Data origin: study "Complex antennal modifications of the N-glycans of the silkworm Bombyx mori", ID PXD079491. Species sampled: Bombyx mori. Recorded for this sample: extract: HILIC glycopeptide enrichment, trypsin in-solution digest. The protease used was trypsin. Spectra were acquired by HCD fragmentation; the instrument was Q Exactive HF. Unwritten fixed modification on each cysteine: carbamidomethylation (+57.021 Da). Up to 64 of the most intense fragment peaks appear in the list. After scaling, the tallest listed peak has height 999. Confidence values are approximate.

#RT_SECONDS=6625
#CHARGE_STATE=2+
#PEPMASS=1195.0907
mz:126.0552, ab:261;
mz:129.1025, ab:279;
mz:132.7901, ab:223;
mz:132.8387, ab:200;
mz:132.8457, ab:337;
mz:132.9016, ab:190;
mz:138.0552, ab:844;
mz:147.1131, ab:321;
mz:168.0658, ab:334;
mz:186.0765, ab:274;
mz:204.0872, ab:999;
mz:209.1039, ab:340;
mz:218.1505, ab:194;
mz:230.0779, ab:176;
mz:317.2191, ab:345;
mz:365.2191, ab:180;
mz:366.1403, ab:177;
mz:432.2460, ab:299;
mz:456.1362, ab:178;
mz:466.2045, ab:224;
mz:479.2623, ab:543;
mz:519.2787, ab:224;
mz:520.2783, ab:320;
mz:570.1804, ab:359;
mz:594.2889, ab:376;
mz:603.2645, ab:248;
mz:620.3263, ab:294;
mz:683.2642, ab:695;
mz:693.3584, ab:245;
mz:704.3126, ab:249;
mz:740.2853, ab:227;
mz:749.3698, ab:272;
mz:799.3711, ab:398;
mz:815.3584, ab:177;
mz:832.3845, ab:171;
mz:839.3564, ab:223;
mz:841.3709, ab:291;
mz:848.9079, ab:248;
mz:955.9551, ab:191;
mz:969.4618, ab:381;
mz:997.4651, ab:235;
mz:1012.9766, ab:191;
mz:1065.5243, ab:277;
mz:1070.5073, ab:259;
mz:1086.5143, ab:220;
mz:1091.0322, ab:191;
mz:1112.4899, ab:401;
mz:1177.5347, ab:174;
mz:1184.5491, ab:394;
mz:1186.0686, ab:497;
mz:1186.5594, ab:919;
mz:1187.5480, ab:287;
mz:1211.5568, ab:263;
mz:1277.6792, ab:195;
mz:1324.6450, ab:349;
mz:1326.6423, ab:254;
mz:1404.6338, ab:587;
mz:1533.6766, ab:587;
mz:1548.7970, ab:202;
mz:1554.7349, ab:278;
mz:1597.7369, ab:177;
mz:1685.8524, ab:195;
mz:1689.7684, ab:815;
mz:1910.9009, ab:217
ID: HAAGEHTHGVDVISGEVVDNFAK (prob. 99%)
Mass error: +8.8 ppm; Bonds covered: 16 of 22; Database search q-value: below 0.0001; Source protein: T-complex protein 1 subunit eta (A0A8R2APR7); Observed mass: 2388.167 Da
Fragment annotation: y1-H2O+ (129.1025), y1+ (147.1131), b2+ (209.1039), y2+ (218.1505), DN internal (230.0779), y3+ (365.2191), b5+ (466.2045), y4+ (479.2623), y5+ (594.2889), b6+ (603.2645), y6+ (693.3584), b7+ (704.3126), b16++ (799.3711), b8+ (841.3709), b17++ (848.9079), b19++ (955.9551), a10+ (969.4618), b10+ (997.4651), b20++ (1012.9766), y10+ (1065.5243), b21++ (1086.5143), y21++ (1091.0322), b11+ (1112.4899), precursor-H2O++ (1186.0686), precursor-NH3++ (1186.5594), b12+ (1211.5568), y12+ (1277.6792), b13+ (1324.6450), y15+ (1548.7970), b16+ (1597.7369), y16+ (1685.8524), b19+ (1910.9009)